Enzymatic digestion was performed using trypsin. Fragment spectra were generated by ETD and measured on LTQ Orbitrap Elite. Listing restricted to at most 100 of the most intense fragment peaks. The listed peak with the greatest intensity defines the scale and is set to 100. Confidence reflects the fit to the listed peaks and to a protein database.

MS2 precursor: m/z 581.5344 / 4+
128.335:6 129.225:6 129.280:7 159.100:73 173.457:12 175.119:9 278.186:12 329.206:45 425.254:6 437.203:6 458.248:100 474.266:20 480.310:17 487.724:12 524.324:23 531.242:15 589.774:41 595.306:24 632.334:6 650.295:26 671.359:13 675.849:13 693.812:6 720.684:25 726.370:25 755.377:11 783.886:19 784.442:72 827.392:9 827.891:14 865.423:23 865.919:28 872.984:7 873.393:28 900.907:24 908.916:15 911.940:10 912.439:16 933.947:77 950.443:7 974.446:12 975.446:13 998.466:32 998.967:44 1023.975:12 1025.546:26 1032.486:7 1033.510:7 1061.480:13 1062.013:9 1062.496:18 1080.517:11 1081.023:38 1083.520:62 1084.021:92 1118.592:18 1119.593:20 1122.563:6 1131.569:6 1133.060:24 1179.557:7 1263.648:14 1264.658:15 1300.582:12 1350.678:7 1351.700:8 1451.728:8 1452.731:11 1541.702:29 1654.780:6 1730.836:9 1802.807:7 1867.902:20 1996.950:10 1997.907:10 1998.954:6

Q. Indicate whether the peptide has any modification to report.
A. Yes. Modification(s): oxidation on M5.

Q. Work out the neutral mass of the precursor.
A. Applying (m/z − 1.00728) × 4 yields 2322.108 Da.

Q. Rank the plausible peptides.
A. FLFVM(ox)LGPSHTSTDYHELGR, probability 0.99

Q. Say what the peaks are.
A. 159.100 -> z1 | 175.119 -> y1 | 278.186 -> c2 | 329.206 -> z3 | 425.254 -> c3 | 437.203 -> z7^2 | 458.248 -> z4 | 474.266 -> y4 | 487.724 -> z8^2 | 524.324 -> c4 | 531.242 -> z9^2 | 595.306 -> z5 | 632.334 -> c11^2 | 650.295 -> z11^2 | 671.359 -> c5 | 675.849 -> c12^2 | 693.812 -> z12^2 | 720.684 -> z19^3 | 726.370 -> c13^2 | 783.886 -> c14^2 | 784.442 -> c6 | 827.392 -> z15^2 | 827.891 -> z15^2 iso1 | 865.423 -> c15^2 | 865.919 -> c15^2 iso1 | 873.393 -> z7 | 900.907 -> z16^2 | 933.947 -> c16^2 | 950.443 -> z17^2 | 974.446 -> z8 | 975.446 -> z8+H | 998.466 -> c17^2 | 998.967 -> c17^2 iso1 | 1023.975 -> z18^2 | 1025.546 -> c9 | 1061.480 -> z9 | 1080.517 -> z19^2 | 1083.520 -> c19^2 | 1084.021 -> c19^2 iso1 | 1263.648 -> c11 | 1264.658 -> c11 iso1 | 1350.678 -> c12 | 1451.728 -> c13 | 1452.731 -> c13 iso1 | 1541.702 -> z14+H | 1654.780 -> z15+H

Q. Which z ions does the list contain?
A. z1, z3, z4, z5, z7, z8, z9, z11, z12, z15, z16, z17, z18 and z19.

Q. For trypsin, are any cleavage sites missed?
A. No site was missed.

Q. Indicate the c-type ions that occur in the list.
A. c2, c3, c4, c5, c6, c9, c11, c12, c13, c14, c15, c16, c17 and c19.

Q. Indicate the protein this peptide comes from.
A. Anion exchange protein 3 (Slc4a3, P16283), residues 553 to 572.